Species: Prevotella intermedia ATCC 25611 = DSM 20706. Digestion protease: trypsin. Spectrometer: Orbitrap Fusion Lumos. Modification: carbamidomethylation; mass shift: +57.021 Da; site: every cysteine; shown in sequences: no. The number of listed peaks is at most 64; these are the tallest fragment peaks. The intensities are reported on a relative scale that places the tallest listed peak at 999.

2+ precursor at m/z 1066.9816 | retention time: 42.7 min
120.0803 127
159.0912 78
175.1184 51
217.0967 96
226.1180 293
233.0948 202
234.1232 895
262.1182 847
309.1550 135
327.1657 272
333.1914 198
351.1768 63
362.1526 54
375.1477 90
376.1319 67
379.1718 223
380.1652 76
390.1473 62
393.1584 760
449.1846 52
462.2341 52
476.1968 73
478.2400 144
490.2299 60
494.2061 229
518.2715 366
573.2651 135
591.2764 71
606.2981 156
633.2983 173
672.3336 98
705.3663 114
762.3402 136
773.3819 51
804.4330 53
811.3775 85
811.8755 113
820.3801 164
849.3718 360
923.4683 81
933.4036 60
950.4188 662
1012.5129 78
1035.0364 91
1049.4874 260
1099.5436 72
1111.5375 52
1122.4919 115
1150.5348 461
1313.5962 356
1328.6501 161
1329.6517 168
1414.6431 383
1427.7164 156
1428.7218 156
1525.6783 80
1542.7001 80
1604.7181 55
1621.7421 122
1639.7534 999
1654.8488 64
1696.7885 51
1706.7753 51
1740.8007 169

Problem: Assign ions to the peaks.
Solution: 120.0803 F immonium | 159.0912 W immonium | 226.1180 int PQ | 233.0948 int MT | 234.1232 a2 | 262.1182 b2 | 309.1550 int TPQ-H2O | 327.1657 int TPQ | 333.1914 y2 | 362.1526 int FMT-H2O | 375.1477 b3-H2O | 376.1319 b3-NH3 | 380.1652 int FMT | 393.1584 b3 | 476.1968 b4-H2O | 490.2299 int PQTY | 494.2061 b4 | 518.2715 y4 | 591.2764 int PQTYT | 633.2983 y5 | 762.3402 y6 | 811.3775 y14-H2O^2 | 811.8755 y14-NH3^2 | 849.3718 y7 | 950.4188 y8 | 1049.4874 y9 | 1150.5348 y10 | 1313.5962 y11 | 1414.6431 y12 | 1525.6783 y13-NH3 | 1542.7001 y13 | 1621.7421 y14-H2O | 1639.7534 y14 | 1740.8007 y15

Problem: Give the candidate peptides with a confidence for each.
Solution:
- NFMTPQTYTVTSEDGQWK (confidence 0.99)

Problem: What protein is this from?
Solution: Putative carbohydrate metabolism domain-containing protein (PIOMA14_II_0312, A0A0T7AP35), residues 91 to 108; number of other genes with the same peptide: 11.